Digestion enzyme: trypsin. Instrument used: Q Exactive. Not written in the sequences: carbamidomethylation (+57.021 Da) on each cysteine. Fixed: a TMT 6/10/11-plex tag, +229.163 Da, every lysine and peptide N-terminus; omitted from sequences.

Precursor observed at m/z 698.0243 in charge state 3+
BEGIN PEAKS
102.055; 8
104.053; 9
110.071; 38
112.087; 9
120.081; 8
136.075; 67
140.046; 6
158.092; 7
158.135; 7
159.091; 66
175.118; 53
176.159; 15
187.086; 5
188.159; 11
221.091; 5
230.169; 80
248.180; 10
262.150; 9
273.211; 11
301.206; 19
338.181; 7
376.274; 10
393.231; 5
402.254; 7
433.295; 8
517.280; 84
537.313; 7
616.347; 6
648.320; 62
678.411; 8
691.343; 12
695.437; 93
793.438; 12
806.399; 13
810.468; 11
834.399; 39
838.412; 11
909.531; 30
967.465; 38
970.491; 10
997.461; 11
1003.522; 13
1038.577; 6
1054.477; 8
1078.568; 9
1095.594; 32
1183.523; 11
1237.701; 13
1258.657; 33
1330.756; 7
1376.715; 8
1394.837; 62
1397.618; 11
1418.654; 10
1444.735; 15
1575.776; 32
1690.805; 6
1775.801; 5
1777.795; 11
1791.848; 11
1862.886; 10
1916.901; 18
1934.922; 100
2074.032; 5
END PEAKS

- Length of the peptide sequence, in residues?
  Peptide length = 13 residues.

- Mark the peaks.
  y1 +R 175.12, y2 +Y 338.18, y3 +K 695.44, y4 +D 810.47, y5 +V 909.53, y6 +E 1038.58, y7 +G 1095.59, y8 +Y 1258.66, y9 +W 1444.74, y10 +M 1575.78, y11 +D 1690.81, y12 +T 1791.85, b1 +A 301.21, b2 +T 402.25, b3 +D 517.28, b4 +M 648.32, b5 +W 834.40, b6 +Y 997.46, b7 +G 1054.48, b8 +E 1183.52, b10 +VD 1397.62, y1-NH3 158.09, y3-NH3 678.41, y4-NH3 793.44, y7-NH3 1078.57, a1 273.21, a5 806.40, internal YG 221.09, imm. E 102.06, imm. M 104.05, imm. R-NH3 112.09, imm. Y 136.08, imm. W 159.09, whole tag 230.17

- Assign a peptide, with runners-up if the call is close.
  ATDMWYGEVDKYR
Confidence in the match: very strong, 99%

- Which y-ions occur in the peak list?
  y1, y2, y3, y4, y5, y6, y7, y8, y9, y10, y11 and y12.